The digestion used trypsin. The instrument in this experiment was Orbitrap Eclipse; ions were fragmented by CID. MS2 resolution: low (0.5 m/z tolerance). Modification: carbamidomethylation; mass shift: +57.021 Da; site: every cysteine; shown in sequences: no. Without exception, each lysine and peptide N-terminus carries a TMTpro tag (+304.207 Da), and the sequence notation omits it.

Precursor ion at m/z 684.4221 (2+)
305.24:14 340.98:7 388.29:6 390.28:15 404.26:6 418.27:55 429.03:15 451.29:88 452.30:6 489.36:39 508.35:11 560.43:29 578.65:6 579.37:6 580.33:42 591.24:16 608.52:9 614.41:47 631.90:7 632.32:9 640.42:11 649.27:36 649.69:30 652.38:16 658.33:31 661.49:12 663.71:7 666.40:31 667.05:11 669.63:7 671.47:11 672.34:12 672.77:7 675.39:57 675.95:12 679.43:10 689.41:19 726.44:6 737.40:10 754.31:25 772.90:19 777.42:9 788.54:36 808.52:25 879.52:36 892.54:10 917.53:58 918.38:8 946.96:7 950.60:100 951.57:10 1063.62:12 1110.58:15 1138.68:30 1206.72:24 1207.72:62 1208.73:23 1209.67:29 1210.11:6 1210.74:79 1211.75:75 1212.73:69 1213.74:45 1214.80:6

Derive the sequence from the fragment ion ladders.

In neutral form, the 2+ precursor at m/z 684.4221 has a mass of 1366.830 Da.

The y series goes from the C-terminus, and its starting value is water plus a proton (19.018):
y1 451.29: +432.27 = K(+304.21)
y2 580.33: +129.04 = E
y3 679.43: +99.10 = V
y4 808.52: +129.09 = E
y5 879.52: +71.00 = A
y6 950.60: +71.08 = A
Gap between the last y ion and the whole peptide (MH+): 417.24 = L/I with the terminal +304.21

The b-ion series, read from the N-terminus, with a start of 1.007 (one proton):
b1 418.27: +417.26 = L/I with the terminal +304.21
b2 489.36: +71.09 = A
b3 560.43: +71.07 = A
b4 689.41: +128.98 = E
b5 788.54: +99.13 = V
b6 917.53: +128.99 = E
End of the b ladder to MH+ - H2O: 432.30 = K(+304.21)

The matched sequence, LAAEVEK, has a theoretical mass of 1366.832 Da. Note that the steps do not separate L from I.

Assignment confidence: confident, 98%
Fragment matches:
- 390.28: a1
- 418.27: b1
- 451.29: y1
- 452.30: y1 13C
- 489.36: b2
- 560.43: b3
- 580.33: y2
- 661.49: y3-H2O or a4
- 671.47: b4-H2O
- 675.39: precursor-H2O++
- 679.43: y3
- 689.41: b4
- 788.54: b5
- 808.52: y4
- 879.52: y5
- 917.53: b6
- 918.38: b6 13C
- 950.60: y6
- 951.57: y6 13C